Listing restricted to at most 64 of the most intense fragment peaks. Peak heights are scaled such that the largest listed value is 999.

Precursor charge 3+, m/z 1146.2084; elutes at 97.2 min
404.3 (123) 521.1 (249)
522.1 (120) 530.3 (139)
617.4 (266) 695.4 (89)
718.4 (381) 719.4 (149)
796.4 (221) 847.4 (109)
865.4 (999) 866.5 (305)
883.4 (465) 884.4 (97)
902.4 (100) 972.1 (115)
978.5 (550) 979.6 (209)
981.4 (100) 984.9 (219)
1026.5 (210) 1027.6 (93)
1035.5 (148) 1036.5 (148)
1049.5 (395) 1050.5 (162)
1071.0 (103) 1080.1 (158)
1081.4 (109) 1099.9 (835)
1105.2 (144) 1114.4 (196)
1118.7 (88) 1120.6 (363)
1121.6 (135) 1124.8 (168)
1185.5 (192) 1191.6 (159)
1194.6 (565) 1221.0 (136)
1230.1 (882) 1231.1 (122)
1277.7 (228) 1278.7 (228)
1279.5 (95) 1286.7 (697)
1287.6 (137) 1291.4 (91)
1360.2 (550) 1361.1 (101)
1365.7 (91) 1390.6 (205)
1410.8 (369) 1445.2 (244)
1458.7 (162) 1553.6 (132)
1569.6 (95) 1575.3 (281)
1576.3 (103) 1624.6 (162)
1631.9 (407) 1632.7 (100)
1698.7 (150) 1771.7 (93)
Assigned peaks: 530.3 y4; 617.4 y5 +S; 718.4 y6 +T; 865.4 y7 +F; 978.5 y8 +L; 1049.5 y9 +A; 1120.6 y10 +A; 1191.6 y11 +A; 1278.7 y12 +S; 1365.7 y13 +S; 404.3 b1 +(tmtpro)-V; 695.4 b3 +YQ; 796.4 b4 +T; 883.4 b5 +S; 1081.4 b7 +PT; 1569.6 b11; 1698.7 b12 +E; 972.1 b14^2 +DE; 1036.5 b15^2 +E; 1080.1 b16^2 +S; 1194.6 b19^2 +SAA; 1230.1 b20^2 +A; 1286.7 b21^2 +L; 1360.2 b22^2 +F; 1410.8 b23^2 +T; 1575.3 b26^2 +SEL; 1631.9 b27^2 +L; 847.4 y7-H2O; 1071.0 b16-H2O^2; 1185.5 b19-H2O^2; 1445.2 b24-H2O^2; 1277.7 y23^2 or b21-H2O^2; 719.4 y6 iso1; 866.5 y7 iso1; 884.4 b5 iso1; 979.6 y8 iso1; 1050.5 y9 iso1; 1121.6 y10 iso1; 1279.5 y12 iso1
Ranking:
* (tmtpro)-VYQTSPTDEDEEDEESSAAALFTSELLR [99%]
Modifications: a TMTpro tag on the N-terminus | Chemical formula: C140[13C]7H227N33[15N]2O59 | Monoisotopic mass: 3435.6014 Da | Matched intensity: 72% | Bonds covered: 20 of 27 | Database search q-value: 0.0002 | Source protein: TRAF2 and NCK-interacting protein kinase (TNIK, Q9UKE5) | Location: 981-1008 | Species: Homo sapiens | Residues whose order the peaks leave open: Y2-Q3, P6-T7, D8-E11, D13-E14, E25-L26

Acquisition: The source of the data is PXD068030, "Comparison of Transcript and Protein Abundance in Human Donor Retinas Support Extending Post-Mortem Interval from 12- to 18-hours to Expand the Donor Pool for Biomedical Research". The sample comes from Homo sapiens. Sample conditions: material: retina (macular punch inferior to fovea); mixed in multiplex: post-mortem interval 12 h and 18 h, 7 donors; fraction: high pH fraction 21% acetonitrile. The proteins had been digested by trypsin. For these measurements the instrument was Orbitrap Eclipse and fragmentation was done by CID. Low-resolution MS/MS; allow 0.5 m/z on fragment masses.